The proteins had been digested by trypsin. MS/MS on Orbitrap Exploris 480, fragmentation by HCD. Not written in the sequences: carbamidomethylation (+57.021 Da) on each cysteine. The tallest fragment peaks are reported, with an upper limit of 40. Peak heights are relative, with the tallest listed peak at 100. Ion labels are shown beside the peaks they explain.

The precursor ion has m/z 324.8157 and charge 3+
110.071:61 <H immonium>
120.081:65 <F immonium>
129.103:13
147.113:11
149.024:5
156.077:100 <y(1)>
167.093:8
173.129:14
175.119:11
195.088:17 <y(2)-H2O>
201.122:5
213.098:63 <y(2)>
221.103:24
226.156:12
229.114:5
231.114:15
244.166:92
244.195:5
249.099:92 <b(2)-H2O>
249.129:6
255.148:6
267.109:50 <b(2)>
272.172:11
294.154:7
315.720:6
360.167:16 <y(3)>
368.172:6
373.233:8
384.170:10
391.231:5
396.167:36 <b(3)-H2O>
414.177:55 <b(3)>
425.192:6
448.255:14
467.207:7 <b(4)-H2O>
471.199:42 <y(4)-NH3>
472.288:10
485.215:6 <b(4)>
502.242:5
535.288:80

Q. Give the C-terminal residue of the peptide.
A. Histidine (H).

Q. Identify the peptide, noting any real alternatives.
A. EHFAQFGH [confident, 99%]

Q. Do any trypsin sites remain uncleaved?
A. None were missed.

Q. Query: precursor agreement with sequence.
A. Theoretical m/z 324.8156; mass error +0.3 ppm.

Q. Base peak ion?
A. Ion: y(1). m/z: 156.077. Corresponds to the last residue (H), charge 1+.

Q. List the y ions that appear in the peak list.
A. y1, y2 and y3.